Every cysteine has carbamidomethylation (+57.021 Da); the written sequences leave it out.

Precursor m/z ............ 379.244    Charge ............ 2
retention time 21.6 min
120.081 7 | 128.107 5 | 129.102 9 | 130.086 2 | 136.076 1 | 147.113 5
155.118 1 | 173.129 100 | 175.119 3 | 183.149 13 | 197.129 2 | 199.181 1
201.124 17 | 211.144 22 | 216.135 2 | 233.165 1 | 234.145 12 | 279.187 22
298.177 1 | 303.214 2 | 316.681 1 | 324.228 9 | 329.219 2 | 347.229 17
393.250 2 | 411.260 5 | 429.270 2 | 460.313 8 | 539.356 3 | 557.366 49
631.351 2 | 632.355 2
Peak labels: y1 +K at 147.113; y2 +S at 234.145; y3 +L at 347.229; y4 +L at 460.313; y5 +P at 557.366; y5++ at 279.187; b2 +TV at 201.124; b3 +P at 298.177; b4 +L at 411.260; y1-H2O at 129.102; y1-NH3 at 130.086; y2-H2O at 216.135; y3-H2O at 329.219; y5-H2O at 539.356; b4-H2O at 393.250; a2 at 173.129; int. PL-CO at 183.149; int. VP at 197.129; int. PL at 211.144; int. PLL at 324.228
Best match: TVPLLSK
Conf.: 0.99
Also possible: none found
Mods: none
Chemical formula: C35H64N8O10
Calculated mass: 756.4745 Da
Intensity explained: 91%
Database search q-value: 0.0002

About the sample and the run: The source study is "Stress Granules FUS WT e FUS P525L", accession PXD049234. The sample was taken from Homo sapiens. The enzyme used for digestion was trypsin. Instrument: Orbitrap Exploris 480, HCD.